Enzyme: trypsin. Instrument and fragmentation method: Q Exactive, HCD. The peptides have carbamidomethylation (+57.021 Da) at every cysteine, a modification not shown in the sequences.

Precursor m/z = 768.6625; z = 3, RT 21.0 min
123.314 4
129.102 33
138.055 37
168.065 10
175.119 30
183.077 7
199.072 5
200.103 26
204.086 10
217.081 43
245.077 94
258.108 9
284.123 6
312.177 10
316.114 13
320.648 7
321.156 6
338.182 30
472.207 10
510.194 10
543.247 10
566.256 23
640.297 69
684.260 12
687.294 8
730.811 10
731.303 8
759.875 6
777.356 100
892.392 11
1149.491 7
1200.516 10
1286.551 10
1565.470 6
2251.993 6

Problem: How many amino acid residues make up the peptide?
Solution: Number of residues: 20.

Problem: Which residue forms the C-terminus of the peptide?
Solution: Residue: arginine (R).

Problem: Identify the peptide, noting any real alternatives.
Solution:
* DEAQETAVSSHEQDHPACHR | 99%

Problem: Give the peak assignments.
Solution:
175.119: y1
200.103: int AQ
217.081: a2
245.077: b2
258.108: int QE
312.177: y2
316.114: b3
320.648: y5^2+
472.207: y3
510.194: int HEQD
543.247: y4
640.297: y5
687.294: y11^2+
730.811: y12^2+
777.356: y6
892.392: y7
1149.491: y9
1286.551: y10

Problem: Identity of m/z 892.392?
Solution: m/z: 892.392 | Ion: y7 | Description: the last 7 residues (DHPACHR), charge 1+

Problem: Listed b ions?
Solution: b2 and b3.

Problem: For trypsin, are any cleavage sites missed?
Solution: Zero missed sites.